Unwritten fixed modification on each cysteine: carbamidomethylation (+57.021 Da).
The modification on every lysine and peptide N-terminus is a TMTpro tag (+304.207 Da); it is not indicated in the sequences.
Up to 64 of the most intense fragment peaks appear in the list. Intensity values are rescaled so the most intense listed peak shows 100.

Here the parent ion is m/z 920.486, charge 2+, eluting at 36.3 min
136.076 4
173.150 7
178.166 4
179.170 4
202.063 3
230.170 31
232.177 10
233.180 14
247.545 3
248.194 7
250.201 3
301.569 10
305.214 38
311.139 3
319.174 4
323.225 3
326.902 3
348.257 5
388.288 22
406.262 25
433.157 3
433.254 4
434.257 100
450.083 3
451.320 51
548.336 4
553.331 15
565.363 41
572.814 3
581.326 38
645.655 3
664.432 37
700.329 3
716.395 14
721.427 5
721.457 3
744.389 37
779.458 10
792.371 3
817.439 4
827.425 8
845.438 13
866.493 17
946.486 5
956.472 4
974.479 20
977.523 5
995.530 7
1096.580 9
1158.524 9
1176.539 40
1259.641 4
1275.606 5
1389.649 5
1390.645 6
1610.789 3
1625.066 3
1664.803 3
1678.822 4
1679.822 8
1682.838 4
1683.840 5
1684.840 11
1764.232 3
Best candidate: EFYTESDVNK (0.99)
Modified residues: only the fixed ones | Molecular formula: C70[13C]14H128N14[15N]4O27 | Calculated monoisotopic mass: 1838.9547 Da | Cleavages seen: 9 of 9 | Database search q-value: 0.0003 | Protein: Adenylate cyclase type 2 (Adcy2, P26769) | Neutral mass: 1838.957 Da
Ions assigned: 451.320: y1 | 565.363: y2 | 664.432: y3 | 779.458: y4 | 866.493: y5 | 995.530: y6 | 1096.580: y7 | 1259.641: y8 | 434.257: b1 | 581.326: b2 | 744.389: b3 | 845.438: b4 | 974.479: b5 | 1176.539: b7 | 1275.606: b8 | 1389.649: b9 | 548.336: y2-NH3 | 977.523: y6-H2O | 827.425: b4-H2O | 956.472: b5-H2O | 1158.524: b7-H2O | 406.262: a1 | 553.331: a2 | 716.395: a3 | 817.439: a4 | 946.486: a5 | 311.139: internal FY | 433.157: internal TESD | 136.076: Imm-Y | 305.214: cleaved tag | 1390.645: b9 13C

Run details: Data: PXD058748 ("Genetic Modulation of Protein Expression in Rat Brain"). This sample is of Rattus norvegicus origin. Sample details: material: whole brain. The proteins were cleaved with trypsin. Fragmentation was carried out by HCD, with Orbitrap Fusion as the instrument.